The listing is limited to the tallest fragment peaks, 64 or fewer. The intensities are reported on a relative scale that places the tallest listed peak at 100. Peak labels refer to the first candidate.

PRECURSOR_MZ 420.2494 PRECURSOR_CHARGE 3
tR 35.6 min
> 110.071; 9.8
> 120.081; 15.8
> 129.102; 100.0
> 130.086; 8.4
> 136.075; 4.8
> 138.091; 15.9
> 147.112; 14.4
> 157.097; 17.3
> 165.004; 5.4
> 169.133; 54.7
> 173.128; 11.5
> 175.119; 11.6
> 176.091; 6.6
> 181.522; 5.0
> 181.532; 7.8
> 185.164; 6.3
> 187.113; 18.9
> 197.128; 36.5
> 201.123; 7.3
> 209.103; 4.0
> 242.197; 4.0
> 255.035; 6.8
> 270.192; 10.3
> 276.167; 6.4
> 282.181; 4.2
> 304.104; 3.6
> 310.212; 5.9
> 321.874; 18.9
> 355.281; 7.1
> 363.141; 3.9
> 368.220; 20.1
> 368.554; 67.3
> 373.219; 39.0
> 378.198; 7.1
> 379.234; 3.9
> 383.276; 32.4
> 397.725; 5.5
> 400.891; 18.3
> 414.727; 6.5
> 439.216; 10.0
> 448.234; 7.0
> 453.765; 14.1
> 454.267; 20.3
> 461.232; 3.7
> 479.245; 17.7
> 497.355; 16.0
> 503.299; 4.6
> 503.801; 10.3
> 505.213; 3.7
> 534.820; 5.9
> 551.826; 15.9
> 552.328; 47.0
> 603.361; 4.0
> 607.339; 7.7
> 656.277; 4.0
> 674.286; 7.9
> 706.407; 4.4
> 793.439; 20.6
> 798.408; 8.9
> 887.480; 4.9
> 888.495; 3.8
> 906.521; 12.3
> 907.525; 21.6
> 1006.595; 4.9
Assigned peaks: 147.112 y1+, 378.198 y4+, 479.245 y5+, 607.339 y6+, 706.407 y7+, 793.439 y8+, 906.521 y9+, 453.765 y9++, 503.299 y10++, 551.826 y11++, 368.220 y11+++, 157.097 b2+, 130.086 y1-NH3+, 461.232 y5-H2O+, 129.102 a2+, 310.212 internal-PVI
Ranked matches: {"GVPVISVKTSGSK": "very high"}
Theoretical neutral mass: 1257.7293 Da
Mass error: -2.3 ppm
Bond coverage: 9 of 12
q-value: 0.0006
Organism: Homo sapiens
Precursor neutral mass: 1257.726 Da

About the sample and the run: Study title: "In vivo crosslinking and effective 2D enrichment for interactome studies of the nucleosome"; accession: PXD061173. The sample originates from Homo sapiens. The sample: strain: K562; material: whole cells; treatment: in vivo crosslinking with DSBSO; dose: 2 mM DSBSO; extract: DBCO bead affinity enrichment of crosslinked peptides, size exclusion fractionation; fraction: SEC fraction 10. Proteins were proteolysed with trypsin. For these measurements the instrument was Orbitrap Eclipse and fragmentation was done by HCD.